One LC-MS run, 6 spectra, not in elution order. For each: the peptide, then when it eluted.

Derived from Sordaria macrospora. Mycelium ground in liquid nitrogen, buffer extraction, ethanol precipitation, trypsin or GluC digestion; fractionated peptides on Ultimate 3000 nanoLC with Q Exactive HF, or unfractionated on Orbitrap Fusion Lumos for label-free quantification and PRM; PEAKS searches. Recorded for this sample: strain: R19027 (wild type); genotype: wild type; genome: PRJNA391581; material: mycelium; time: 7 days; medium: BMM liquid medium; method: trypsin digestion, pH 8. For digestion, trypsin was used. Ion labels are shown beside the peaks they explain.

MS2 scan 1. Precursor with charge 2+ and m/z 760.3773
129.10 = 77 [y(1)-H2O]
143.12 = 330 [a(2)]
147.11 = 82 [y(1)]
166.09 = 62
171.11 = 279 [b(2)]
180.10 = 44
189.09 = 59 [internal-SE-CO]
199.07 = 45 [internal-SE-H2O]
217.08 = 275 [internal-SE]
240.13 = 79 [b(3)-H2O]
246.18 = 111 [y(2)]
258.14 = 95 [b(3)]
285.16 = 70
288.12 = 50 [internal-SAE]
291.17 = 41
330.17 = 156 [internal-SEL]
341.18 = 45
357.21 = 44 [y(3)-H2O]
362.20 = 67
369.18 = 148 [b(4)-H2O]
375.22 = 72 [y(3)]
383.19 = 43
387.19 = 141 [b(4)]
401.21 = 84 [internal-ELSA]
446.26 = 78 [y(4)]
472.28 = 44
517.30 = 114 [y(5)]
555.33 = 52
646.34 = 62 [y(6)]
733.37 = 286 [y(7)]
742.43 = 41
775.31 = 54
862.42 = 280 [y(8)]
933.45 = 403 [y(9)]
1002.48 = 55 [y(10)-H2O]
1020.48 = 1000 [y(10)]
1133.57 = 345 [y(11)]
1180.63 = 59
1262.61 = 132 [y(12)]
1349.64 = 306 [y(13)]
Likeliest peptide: AVSELSAESEAAEVK
Probability correct: 99%
Also possible: -
RT (min): 32.9

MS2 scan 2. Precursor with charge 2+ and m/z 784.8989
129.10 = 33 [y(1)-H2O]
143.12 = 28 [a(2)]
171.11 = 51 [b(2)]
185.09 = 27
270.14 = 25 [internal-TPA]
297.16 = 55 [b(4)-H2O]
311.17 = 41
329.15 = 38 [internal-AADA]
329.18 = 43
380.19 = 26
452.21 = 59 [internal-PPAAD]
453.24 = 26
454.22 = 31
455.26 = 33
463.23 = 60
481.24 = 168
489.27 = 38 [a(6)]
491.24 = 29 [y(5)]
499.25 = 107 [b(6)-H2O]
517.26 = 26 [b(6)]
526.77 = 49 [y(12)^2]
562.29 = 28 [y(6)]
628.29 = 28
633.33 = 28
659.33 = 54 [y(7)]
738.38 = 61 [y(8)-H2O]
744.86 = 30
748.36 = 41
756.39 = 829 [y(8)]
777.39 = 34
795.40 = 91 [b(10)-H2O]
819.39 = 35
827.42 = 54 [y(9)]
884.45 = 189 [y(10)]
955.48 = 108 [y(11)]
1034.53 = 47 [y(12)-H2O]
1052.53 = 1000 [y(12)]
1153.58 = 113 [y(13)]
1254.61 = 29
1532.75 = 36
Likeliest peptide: GLGSTTPAGAPPAADASK
Probability correct: 99%
Also possible: -
RT (min): 26.4

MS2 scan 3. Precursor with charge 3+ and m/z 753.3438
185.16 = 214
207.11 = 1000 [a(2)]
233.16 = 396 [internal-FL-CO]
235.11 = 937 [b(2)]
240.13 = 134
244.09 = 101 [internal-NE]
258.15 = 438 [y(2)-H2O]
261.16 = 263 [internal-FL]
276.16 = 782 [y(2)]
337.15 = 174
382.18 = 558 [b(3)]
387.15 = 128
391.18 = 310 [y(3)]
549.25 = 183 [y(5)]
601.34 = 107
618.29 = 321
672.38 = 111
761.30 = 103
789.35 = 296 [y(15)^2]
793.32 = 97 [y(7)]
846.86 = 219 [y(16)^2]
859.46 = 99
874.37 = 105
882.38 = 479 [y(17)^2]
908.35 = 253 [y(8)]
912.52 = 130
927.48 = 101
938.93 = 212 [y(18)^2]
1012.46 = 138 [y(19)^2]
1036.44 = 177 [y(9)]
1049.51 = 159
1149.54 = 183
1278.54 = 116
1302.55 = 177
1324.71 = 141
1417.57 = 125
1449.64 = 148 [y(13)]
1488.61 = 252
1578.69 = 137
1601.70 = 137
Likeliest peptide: AYFLADGAGNELKDEDSAN[Deamidated]EK
Probability correct: 99%
Also possible: -
RT (min): 44.8

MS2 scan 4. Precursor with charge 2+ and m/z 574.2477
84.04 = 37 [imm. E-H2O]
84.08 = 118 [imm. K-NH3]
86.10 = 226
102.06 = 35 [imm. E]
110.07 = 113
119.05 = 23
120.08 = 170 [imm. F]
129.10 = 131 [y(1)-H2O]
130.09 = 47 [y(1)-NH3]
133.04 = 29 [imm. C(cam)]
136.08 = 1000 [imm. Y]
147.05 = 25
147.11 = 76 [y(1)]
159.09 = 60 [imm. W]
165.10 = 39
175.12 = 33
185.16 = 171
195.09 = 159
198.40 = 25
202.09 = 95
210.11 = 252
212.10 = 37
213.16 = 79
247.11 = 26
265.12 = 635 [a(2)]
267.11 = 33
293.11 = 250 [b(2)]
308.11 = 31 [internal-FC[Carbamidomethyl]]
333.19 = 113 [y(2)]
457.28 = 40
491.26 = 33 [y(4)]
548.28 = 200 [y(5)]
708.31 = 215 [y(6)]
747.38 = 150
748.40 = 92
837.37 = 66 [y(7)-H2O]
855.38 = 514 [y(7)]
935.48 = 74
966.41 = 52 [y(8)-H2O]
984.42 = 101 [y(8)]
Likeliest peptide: YEFC[Carbamidomethyl]GGTWK
Probability correct: 99%
Also possible: -
RT (min): 38.3

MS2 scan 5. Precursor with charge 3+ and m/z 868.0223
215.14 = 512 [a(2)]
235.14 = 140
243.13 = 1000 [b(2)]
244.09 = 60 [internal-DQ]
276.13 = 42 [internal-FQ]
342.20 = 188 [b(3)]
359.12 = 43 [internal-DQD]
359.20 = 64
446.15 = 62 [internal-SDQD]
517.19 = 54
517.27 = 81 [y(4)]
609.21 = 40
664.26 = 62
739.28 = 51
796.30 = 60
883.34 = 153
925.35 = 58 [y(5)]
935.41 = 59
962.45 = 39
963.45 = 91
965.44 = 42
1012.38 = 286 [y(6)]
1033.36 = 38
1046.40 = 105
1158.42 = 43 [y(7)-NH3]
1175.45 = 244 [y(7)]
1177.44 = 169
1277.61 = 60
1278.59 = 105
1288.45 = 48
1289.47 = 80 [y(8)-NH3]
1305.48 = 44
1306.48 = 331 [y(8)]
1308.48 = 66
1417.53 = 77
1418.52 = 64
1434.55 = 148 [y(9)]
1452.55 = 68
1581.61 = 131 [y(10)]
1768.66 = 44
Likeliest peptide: LEVYSDQDAFQMYSC[Glutathione]NQQK
Probability correct: 90%
Also possible: -
RT (min): 56.6

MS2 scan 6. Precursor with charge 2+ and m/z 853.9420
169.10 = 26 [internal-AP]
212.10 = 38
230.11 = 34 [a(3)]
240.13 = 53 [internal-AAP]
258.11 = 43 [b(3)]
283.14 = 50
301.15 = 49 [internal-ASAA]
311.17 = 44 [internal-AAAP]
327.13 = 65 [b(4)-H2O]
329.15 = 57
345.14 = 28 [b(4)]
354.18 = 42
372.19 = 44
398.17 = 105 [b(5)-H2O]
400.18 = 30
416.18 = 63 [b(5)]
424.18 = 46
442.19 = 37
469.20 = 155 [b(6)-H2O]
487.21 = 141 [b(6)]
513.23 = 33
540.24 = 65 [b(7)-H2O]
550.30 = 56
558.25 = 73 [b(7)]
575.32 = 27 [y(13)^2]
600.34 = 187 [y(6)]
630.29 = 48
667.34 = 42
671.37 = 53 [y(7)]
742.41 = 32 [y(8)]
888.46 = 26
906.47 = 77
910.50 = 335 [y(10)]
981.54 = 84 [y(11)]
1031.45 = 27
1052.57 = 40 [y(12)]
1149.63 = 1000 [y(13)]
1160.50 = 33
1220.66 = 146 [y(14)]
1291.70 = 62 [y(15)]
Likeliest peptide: ADASAAAPAAPAAAPTSAPK
Probability correct: 99%
Also possible: -
RT (min): 29.7